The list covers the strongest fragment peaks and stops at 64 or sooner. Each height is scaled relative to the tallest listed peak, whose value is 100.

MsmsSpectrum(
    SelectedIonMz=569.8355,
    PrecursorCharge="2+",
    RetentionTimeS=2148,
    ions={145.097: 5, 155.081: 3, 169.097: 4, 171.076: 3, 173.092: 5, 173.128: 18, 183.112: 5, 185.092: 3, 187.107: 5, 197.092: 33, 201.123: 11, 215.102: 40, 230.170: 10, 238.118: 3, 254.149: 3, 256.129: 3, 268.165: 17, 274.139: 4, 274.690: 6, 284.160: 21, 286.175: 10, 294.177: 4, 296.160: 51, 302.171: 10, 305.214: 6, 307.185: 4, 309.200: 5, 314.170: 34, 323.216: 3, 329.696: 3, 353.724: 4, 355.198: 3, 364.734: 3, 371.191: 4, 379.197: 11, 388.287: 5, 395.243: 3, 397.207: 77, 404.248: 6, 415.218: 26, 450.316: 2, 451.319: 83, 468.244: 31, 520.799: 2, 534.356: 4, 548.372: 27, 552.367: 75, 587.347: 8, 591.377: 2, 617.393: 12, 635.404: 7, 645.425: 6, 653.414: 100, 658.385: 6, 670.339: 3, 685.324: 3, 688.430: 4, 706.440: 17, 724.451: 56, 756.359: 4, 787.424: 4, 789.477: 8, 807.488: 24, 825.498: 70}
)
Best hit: (+42.01)-ATVTATTK(+304.21)
How sure: 0.99
Mods: acetylation on the N-terminus and a TMTpro tag on K8; Formula: C43[13C]7H88N10[15N]2O17; Theoretical neutral mass: 1137.6566 Da; Mass error: -0.1 ppm; Matched intensity: 82%; Backbone bonds with an ion: 6 of 7; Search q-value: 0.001; Source protein: RuvB-like 2 (RUVBL2, Q9Y230); Position in protein: 2-9; Species: Homo sapiens
Fragment annotation:
451.319,y1
552.367,y2
653.414,y3
724.451,y4
825.498,y5
215.102,b2
314.170,b3
415.218,b4
534.356,y2-H2O
635.404,y3-H2O
706.440,y4-H2O
353.724,y4-H2O++
807.488,y5-H2O
404.248,y5-H2O++
197.092,b2-H2O
296.160,b3-H2O
397.207,b4-H2O
468.244,b5-H2O
670.339,b7-H2O
187.107,a2
286.175,a3
145.097,TA-CO internal
155.081,TA-H2O internal
173.092,TA internal
173.128,TV-CO internal
183.112,TV-H2O internal
201.123,TV internal
256.129,TAT-H2O internal
274.139,TAT internal
284.160,TVT-H2O internal
302.171,TVT internal
305.214,intact tag

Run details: The sample was sourced from Homo sapiens. Experimental condition: run type: fraction series; extract: Fe-NTA phosphopeptide enrichment; fraction: 4. enzyme=trypsin. Precursors were fragmented using HCD; instrument: Orbitrap Ascend.